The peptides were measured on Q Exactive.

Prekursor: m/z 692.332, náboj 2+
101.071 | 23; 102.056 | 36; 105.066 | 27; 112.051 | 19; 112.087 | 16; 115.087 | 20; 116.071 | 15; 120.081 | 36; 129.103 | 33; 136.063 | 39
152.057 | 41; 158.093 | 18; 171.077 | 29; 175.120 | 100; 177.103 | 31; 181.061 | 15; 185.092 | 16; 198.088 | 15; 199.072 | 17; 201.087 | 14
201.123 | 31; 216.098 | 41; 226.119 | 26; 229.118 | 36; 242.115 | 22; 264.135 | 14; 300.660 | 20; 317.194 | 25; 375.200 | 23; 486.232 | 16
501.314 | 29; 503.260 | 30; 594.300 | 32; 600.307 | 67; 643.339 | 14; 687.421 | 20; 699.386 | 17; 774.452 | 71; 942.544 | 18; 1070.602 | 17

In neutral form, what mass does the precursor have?
The m/z less the proton mass (1.00728), all multiplied by 2, is 1382.649 Da.

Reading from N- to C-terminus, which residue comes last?
Residue: arginine (R).

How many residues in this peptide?
13 amino acid residues.

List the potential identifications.
SQQS(+79.97)VSSVAIAAR
P(correct): 99%

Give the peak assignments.
101.07 = imm. Q | 112.09 = imm. R-NH3 | 158.09 = y1-NH3 | 175.12 = y1 | 198.09 = b2-H2O | 199.07 = b2-NH3 | 216.10 = b2 | 317.19 = y3 | 501.31 = y5 | 687.42 = y7 | 774.45 = y8 | 942.54 = y10-H3PO4 | 1070.60 = y11-H3PO4

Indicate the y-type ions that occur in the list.
y1, y3, y5, y7 and y8.

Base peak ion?
That peak, m/z 175.120, is y1: the last residue (R), charge 1+.

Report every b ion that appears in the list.
b2.